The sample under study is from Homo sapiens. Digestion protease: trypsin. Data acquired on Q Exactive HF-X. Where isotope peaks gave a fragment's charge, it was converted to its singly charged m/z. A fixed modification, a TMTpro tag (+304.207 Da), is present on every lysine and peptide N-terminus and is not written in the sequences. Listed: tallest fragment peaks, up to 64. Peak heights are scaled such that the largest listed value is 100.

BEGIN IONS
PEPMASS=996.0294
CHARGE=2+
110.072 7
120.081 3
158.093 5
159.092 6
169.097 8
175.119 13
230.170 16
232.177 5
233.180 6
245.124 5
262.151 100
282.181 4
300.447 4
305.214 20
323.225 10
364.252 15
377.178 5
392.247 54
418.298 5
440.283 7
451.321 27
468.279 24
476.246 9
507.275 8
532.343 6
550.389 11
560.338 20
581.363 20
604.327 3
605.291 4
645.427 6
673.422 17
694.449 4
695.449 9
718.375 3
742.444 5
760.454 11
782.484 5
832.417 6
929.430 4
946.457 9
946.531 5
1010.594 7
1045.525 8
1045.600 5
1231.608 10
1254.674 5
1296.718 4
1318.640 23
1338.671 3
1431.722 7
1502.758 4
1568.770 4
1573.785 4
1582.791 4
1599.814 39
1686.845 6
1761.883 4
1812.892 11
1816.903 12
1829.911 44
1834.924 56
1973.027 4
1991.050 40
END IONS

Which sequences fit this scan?
SPAISWVNNLEVDSR (confident)

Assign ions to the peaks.
158.093 (y1-NH3), 159.092 (immonium W), 169.097 (internal-PA), 175.119 (y1), 245.124 (y2-NH3), 262.151 (y2), 282.181 (internal-PAI), 305.214 (tag ion), 364.252 (a1), 377.178 (y3), 392.247 (b1), 476.246 (y4), 532.343 (a3), 560.338 (b3), 605.291 (y5), 645.427 (a4), 673.422 (b4), 718.375 (y6), 742.444 (b5-H2O), 760.454 (b5), 832.417 (y7), 929.430 (y8-NH3), 946.457 (y8), 946.531 (b6), 1045.525 (y9), 1045.600 (b7), 1231.608 (y10), 1318.640 (y11), 1431.722 (y12), 1502.758 (y13), 1582.791 (y14-NH3), 1599.814 (y14), 1991.050 (p)

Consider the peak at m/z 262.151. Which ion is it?
The peak at m/z 262.151 is assigned to y2, which represents the last 2 residues (SR), charge 1+.

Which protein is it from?
UDP-glucose:glycoprotein glucosyltransferase 1 (UGGT1, Q9NYU2), residues 455 to 469.

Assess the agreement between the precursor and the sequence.
theoretical_mz=996.0295; error=-0.1 ppm.